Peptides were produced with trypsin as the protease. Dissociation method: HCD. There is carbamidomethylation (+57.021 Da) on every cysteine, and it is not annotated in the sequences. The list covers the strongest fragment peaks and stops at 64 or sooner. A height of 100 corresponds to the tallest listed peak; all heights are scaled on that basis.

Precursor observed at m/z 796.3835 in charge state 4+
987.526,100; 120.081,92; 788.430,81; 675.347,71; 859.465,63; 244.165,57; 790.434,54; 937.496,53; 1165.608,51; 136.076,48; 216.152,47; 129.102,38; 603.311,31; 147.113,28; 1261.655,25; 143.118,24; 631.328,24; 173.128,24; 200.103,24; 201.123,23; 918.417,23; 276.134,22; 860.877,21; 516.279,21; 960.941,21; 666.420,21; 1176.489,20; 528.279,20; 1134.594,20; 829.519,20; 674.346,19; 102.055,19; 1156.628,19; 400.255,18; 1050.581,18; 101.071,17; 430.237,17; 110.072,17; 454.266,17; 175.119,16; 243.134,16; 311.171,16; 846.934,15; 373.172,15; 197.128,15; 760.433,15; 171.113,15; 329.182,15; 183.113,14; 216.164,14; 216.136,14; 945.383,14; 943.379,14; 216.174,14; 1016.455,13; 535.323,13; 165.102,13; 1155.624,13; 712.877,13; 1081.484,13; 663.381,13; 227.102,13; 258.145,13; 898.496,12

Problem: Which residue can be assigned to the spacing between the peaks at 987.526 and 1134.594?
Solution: A gap of 147.068 fits phenylalanine (F), residue mass 147.068.

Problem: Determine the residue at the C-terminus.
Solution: The residue is lysine (K).

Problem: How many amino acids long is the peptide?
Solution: Peptide length = 28 residues.

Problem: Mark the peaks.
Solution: 101.07: Q immonium; 102.06: E immonium; 120.08: F immonium; 129.10: y1-18; 147.11: y1; 173.13: int. SL-28; 183.11: int. SL-18; 200.10: int. AQ; 201.12: int. SL; 243.13: int. IE; 244.17: y2; 258.15: int. KE; 276.13: int. QF; 311.17: int. QSL-18; 329.18: int. QSL; 430.24: b7(2+); 516.28: y5; 528.28: b4; 603.31: y6; 674.35: y7; 675.35: b5; 760.43: a6; 788.43: b6; 859.47: b7; 860.88: y16(2+); 918.42: y9; 960.94: y18(2+); 987.53: b8; 1016.46: y19-17(2+); 1134.59: b9; 1176.49: y11

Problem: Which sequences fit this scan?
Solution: RIEEFLAQFQSLDAETKEEEDASGSQPK [99%]